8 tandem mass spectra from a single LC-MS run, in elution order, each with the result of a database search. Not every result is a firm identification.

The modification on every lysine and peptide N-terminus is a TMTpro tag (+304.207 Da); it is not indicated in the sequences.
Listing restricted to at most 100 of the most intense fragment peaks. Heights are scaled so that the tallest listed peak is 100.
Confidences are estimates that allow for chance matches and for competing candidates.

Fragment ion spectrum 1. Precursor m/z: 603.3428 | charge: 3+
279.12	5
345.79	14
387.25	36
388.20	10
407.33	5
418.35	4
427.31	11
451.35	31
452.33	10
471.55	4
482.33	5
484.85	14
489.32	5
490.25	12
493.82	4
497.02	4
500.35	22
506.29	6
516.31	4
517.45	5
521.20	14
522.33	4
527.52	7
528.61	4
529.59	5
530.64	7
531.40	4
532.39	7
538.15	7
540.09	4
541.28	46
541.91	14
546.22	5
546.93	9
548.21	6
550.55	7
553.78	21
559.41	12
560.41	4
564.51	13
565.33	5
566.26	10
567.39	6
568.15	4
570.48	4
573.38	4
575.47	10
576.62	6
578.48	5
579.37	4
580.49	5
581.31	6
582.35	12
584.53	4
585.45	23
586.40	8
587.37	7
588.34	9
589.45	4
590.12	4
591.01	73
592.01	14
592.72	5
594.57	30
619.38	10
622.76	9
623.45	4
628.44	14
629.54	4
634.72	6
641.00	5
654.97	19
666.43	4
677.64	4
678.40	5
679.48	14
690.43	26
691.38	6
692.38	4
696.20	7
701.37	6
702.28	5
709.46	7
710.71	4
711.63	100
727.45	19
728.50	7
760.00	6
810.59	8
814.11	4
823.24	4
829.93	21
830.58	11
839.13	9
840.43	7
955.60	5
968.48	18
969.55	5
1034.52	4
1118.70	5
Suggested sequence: SNLAYDIVQLPTGL [0.99]
Theoretical neutral mass: 1807.0052 Da; Share of listed intensity explained: 42%; Protein's organism: Homo sapiens
Matched peaks: y4 (387.25), y5 (500.35), y6 (628.44), y7 (727.45), y9 (955.60), y10 (1118.70), b2 (506.29), b3 (619.38), b4 (690.43), b6 (968.48), b7²⁺ (541.28), b8²⁺ (591.01), b9²⁺ (654.97), b10²⁺ (711.63), b13²⁺ (839.13), y5-H2O (482.33), b2-NH3 (489.32), y4 isotope (388.20), y6 isotope (629.54), b4 isotope (691.38), y7 isotope (728.50), b6 isotope (969.55)

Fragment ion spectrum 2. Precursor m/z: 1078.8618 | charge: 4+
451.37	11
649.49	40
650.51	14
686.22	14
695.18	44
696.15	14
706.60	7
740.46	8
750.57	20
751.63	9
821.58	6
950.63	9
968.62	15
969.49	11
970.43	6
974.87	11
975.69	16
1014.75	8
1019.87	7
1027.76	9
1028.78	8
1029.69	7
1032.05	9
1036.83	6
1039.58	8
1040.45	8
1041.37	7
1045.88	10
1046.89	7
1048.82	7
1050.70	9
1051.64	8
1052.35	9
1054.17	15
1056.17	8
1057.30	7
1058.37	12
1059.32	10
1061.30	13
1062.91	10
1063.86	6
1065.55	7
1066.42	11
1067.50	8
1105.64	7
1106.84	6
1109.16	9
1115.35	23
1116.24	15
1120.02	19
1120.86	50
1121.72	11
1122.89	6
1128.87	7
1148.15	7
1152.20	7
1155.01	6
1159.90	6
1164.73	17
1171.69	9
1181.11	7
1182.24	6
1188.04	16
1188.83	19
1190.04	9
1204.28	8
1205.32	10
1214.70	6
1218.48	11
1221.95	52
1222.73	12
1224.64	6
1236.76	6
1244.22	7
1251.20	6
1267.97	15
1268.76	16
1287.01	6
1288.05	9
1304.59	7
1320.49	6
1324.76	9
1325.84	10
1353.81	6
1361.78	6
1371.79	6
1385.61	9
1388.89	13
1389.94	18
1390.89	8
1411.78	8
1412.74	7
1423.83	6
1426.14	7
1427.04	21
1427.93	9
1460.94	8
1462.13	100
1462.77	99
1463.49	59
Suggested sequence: LAGAWASEAYSPQGLKPVVSTEAPPIIFATPTK picked at isotope +2 [0.85]
Theoretical neutral mass: 4309.4184 Da; Share of listed intensity explained: 26%; Protein's organism: Homo sapiens
Matched peaks: y1 (451.37), y3 (649.49), y4 (750.57), y5 (821.58), y6 (968.62), y10 (1388.89), y10²⁺ (695.18), y17²⁺ (1036.83), b10 (1324.76), b11 (1411.78), b18²⁺ (1218.48), b19²⁺ (1267.97), b21²⁺ (1361.78), b23²⁺ (1462.13), y6-H2O (950.63), y3 isotope (650.51), y4 isotope (751.63), y6 isotope (969.49), b11 isotope (1412.74)

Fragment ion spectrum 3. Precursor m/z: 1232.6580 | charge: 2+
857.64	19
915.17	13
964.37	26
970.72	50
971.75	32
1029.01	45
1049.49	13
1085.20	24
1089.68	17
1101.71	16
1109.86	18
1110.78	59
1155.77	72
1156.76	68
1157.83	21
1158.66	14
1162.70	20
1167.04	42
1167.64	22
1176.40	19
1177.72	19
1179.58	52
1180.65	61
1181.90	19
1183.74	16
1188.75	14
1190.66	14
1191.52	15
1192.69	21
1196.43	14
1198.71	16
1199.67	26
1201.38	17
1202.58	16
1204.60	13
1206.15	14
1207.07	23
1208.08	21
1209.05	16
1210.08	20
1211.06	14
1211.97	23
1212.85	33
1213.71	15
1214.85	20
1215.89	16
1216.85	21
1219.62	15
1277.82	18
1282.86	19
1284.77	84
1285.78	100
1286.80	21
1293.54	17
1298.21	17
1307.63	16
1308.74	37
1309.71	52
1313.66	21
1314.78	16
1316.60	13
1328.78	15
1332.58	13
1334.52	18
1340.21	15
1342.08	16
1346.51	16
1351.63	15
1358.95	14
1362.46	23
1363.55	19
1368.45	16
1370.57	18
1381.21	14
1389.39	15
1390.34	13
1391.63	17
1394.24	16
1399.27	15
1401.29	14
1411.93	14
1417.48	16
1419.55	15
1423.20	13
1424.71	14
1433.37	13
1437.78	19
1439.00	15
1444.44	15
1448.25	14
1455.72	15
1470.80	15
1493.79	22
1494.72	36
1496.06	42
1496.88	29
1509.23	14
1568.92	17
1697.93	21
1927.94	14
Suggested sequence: TPIQILGQ(deam)EPDAEMVEYLI [0.45]
Matched peaks: y10 (1179.58), y11 (1308.74), y12 (1437.78), y13 (1494.72), b5 (857.64), b6 (970.72), b9 (1285.78), b12 (1568.92), b13 (1697.93), b6 isotope (971.75), b9 isotope (1286.80)

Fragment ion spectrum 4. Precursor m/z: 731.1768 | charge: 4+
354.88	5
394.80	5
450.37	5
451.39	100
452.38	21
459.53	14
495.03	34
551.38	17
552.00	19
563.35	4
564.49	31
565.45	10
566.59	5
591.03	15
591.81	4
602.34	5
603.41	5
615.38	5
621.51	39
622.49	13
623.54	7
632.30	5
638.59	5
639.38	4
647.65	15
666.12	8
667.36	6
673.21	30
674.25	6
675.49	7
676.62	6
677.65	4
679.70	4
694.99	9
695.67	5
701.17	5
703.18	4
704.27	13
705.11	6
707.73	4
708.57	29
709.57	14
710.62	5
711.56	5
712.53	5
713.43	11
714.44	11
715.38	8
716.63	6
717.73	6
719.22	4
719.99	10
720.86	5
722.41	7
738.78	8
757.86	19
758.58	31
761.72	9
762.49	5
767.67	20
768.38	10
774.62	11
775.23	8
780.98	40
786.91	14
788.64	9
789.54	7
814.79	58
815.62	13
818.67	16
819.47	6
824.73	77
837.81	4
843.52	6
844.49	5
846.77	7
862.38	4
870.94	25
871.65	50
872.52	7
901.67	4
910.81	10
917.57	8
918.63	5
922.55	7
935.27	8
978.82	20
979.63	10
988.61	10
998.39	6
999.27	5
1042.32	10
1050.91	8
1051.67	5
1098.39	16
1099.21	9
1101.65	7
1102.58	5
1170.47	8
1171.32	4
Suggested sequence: EQLLEALQDLGLLQSGSISGLK picked at isotope +1 [0.95]
Theoretical neutral mass: 2919.6778 Da; Share of listed intensity explained: 45%; Protein's organism: Homo sapiens
Matched peaks: y1 (451.39), y2 (564.49), y3 (621.51), y4 (708.57), y9²⁺ (591.03), y11²⁺ (704.27), y15²⁺ (910.81), b3 (675.49), b4 (788.64), b5 (917.57), b6 (988.61), b6²⁺ (495.03), b7 (1101.65), b9²⁺ (673.21), b11²⁺ (757.86), b12²⁺ (814.79), b13²⁺ (870.94), b14²⁺ (935.27), b15²⁺ (978.82), b18-H2O²⁺ (1098.39), y10²⁺ or a3 (647.65), y1 isotope (452.38), y2 isotope (565.45), y3 isotope (622.49), y4 isotope (709.57), b5 isotope (918.63), b7 isotope (1102.58)

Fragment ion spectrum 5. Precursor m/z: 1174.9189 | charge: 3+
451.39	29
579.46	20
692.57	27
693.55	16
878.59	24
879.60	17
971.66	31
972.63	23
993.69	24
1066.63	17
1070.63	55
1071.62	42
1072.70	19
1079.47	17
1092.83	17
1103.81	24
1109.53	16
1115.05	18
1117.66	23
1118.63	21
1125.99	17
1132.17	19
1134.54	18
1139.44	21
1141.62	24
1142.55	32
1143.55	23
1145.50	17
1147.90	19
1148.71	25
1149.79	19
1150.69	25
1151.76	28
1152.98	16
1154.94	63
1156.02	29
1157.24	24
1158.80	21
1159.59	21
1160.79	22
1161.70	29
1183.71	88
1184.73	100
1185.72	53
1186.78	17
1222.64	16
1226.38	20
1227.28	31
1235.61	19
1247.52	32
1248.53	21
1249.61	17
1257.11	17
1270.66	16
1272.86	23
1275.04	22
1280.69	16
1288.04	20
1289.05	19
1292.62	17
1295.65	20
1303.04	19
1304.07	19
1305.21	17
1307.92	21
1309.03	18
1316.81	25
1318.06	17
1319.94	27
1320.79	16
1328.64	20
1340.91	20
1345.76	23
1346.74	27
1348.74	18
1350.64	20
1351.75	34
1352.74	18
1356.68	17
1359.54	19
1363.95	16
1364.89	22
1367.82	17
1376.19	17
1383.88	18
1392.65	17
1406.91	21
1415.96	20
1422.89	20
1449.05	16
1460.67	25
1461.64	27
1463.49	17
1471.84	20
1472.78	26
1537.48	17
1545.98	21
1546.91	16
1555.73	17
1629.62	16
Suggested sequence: FEFQDVIPPDDFLTSDEEVDSVLFGSLR picked at isotope +2 [0.90]
Theoretical neutral mass: 3519.7258 Da; Share of listed intensity explained: 18%; Protein's organism: Homo sapiens
Matched peaks: y5 (579.46), y6 (692.57), y8 (878.59), y9 (993.69), y10 (1092.83), y22²⁺ (1226.38), b5 (971.66), b6 (1070.63), b7 (1183.71), b17²⁺ (1150.69), b23²⁺ (1471.84), y8 isotope (879.60), b5 isotope (972.63), b6 isotope (1071.62)

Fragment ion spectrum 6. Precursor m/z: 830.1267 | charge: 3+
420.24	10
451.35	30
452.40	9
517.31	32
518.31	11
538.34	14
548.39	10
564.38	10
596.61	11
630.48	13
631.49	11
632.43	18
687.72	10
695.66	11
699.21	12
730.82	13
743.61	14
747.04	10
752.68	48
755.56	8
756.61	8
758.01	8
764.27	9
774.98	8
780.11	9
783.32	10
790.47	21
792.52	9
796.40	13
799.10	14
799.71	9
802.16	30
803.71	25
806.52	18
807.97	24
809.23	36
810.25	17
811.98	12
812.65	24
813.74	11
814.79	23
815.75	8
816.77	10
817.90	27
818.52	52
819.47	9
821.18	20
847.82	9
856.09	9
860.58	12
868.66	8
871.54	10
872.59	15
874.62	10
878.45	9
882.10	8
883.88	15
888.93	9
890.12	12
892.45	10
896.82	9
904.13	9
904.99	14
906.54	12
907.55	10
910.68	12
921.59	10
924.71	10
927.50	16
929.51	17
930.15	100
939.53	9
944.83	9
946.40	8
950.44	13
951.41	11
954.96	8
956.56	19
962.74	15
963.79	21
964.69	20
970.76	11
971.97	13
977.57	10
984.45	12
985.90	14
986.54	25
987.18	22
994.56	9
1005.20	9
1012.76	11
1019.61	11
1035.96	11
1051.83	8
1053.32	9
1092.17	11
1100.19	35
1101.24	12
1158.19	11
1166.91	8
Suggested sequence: LETLDEDAAQLLQLLQVDR picked at isotope +1 [0.85]
Theoretical neutral mass: 2486.3553 Da; Share of listed intensity explained: 12%; Protein's organism: Homo sapiens
Matched peaks: y4 (517.31), y7 (871.54), y8 (984.45), y14²⁺ (806.52), b11²⁺ (752.68), b12²⁺ (809.23), b14²⁺ (929.51), y4 isotope (518.31)

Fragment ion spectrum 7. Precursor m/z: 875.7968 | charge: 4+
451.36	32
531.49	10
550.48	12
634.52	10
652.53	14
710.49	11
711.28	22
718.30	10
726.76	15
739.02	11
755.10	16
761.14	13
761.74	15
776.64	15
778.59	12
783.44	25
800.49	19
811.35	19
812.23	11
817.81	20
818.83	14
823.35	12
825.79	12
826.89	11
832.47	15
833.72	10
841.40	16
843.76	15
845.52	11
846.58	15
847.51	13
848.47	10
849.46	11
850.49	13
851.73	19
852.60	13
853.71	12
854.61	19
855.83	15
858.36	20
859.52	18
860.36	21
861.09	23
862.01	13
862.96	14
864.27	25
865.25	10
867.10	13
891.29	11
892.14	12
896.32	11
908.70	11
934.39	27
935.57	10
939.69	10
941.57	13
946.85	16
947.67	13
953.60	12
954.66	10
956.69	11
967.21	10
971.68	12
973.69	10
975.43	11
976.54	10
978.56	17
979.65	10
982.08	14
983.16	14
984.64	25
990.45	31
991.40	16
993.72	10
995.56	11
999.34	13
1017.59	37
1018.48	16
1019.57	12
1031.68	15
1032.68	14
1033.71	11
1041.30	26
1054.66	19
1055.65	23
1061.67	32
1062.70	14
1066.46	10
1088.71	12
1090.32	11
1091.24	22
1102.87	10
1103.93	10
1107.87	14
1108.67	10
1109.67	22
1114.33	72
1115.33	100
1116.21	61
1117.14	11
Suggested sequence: VETPLEEAIKFLTPLKNLVK picked at isotope +1 [0.75]; else VETPLEEAIKFLTPLKN(deam)LVK [0.05]
A deamidated peptide is hard to tell from a heavier isotope of the unmodified one.
Protein's organism: Homo sapiens
Matched peaks (top candidate): y1 (451.36), y2 (550.48), y10²⁺ (891.29), b3 (634.52), b6 (973.69), b12²⁺ (990.45)

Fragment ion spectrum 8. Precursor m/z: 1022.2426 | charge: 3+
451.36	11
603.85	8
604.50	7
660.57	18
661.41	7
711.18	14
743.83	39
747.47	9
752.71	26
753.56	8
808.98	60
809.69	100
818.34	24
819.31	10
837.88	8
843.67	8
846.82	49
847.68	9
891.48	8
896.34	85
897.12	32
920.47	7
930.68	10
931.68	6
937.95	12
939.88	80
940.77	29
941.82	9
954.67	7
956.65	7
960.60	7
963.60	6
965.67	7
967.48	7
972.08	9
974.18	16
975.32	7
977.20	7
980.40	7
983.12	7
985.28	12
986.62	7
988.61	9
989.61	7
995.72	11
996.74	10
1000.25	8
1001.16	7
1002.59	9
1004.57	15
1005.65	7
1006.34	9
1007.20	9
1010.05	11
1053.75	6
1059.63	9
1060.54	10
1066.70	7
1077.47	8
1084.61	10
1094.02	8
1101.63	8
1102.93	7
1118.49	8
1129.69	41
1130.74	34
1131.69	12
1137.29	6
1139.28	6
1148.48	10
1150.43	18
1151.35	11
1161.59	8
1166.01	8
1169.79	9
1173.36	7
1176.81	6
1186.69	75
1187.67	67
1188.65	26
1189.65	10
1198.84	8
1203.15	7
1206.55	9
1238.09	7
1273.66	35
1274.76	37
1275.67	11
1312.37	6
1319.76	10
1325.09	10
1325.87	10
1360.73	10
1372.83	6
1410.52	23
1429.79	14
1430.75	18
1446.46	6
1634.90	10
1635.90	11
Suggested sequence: LTPNISEFLTTIGVSGPLTASMIAVAR picked at isotope +1 [0.95]
Theoretical neutral mass: 3062.7010 Da; Share of listed intensity explained: 40%; Protein's organism: Homo sapiens
Matched peaks: y7 (747.47), y8 (818.34), y11 (1129.69), y12 (1186.69), y14 (1372.83), y15 (1429.79), b5 (843.67), b7 (1059.63), b8 (1206.55), b9 (1319.76), b12 (1634.90), b13²⁺ (846.82), b14²⁺ (896.34), b15²⁺ (939.88), b23²⁺ (1325.09), b24²⁺ (1360.73), b9²⁺ or y6 (660.57), b15-H2O²⁺ or b6 (930.68), y13 or y25²⁺ (1273.66), y8 isotope (819.31), y11 isotope (1130.74), y12 isotope (1187.67), b12 isotope (1635.90)

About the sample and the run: This sample is of Homo sapiens origin. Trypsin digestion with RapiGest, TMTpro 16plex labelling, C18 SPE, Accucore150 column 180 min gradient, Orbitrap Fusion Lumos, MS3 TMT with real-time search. Recorded for this sample: strain: HEK293T; material: cultured cells; extract: AHA-labelled newly synthesized proteins, streptavidin enrichment. The proteins were cleaved with trypsin. Measured on Orbitrap Fusion Lumos (CID). Fragment masses are of low resolution, good to about 0.5 m/z.